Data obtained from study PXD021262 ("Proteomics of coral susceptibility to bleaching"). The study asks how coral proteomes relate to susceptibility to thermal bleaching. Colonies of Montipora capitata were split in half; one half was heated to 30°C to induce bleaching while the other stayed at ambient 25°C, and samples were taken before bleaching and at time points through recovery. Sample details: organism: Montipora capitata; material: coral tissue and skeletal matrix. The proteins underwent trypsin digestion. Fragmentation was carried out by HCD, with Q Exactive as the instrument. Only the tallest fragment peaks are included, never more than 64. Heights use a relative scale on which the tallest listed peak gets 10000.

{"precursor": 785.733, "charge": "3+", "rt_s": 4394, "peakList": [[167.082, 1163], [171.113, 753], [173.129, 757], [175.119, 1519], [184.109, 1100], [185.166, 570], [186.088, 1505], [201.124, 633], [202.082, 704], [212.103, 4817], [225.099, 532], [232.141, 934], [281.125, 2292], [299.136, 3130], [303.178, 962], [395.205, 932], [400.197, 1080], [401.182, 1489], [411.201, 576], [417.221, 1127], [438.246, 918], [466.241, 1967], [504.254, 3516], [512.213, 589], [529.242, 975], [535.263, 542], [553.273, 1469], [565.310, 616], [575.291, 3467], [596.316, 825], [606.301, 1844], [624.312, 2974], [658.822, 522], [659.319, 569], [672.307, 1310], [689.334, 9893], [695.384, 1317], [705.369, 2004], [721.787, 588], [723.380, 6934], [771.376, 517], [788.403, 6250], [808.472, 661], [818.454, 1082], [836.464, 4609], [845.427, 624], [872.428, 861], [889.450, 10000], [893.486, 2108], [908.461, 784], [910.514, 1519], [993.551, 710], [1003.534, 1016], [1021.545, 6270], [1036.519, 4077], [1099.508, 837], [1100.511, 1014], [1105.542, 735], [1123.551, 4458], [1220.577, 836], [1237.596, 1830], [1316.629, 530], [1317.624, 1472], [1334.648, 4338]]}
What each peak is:
m/z 175.119: y1
m/z 232.141: y2
m/z 303.178: y3
m/z 417.221: y4
m/z 504.254: y5
m/z 575.291: y6
m/z 689.334: y7
m/z 788.403: y8
m/z 889.450: y9
m/z 1036.519: y10
m/z 1123.551: y11
m/z 1237.596: y12
m/z 1334.648: y13
m/z 466.241: b5
m/z 553.273: b6
m/z 624.312: b7
m/z 723.380: b8
m/z 836.464: b9
m/z 893.486: b10
m/z 1021.545: b11
m/z 400.197: y4-NH3
m/z 672.307: y7-NH3
m/z 771.376: y8-NH3
m/z 872.428: y9-NH3
m/z 1105.542: y11-H2O
m/z 1220.577: y12-NH3
m/z 1316.629: y13-H2O
m/z 1317.624: y13-NH3
m/z 658.822: y13-H2O^2+
m/z 659.319: y13-NH3^2+
m/z 535.263: b6-H2O
m/z 606.301: b7-H2O
m/z 705.369: b8-H2O
m/z 818.454: b9-H2O
m/z 438.246: b10-H2O^2+
m/z 1003.534: b11-H2O
m/z 596.316: a7
m/z 695.384: a8
m/z 808.472: a9
m/z 993.551: a11
m/z 171.113: int GL
m/z 173.129: int TV-CO
m/z 184.109: int PN-CO
m/z 186.088: int GQ
m/z 201.124: int TV
m/z 202.082: int NS
m/z 212.103: int PN
m/z 225.099: int HS
m/z 281.125: int PNS-H2O
m/z 299.136: int PNS
m/z 395.205: int GLHS
Ranking:
  GTGLHSAVLGQPNSFTVNASNAGR (prob. 0.99)
Mods: none
Formula: C99H159N33O34
Intensity explained: 91%
Bonds covered: 19 of 23
Observed mass: 2354.177 Da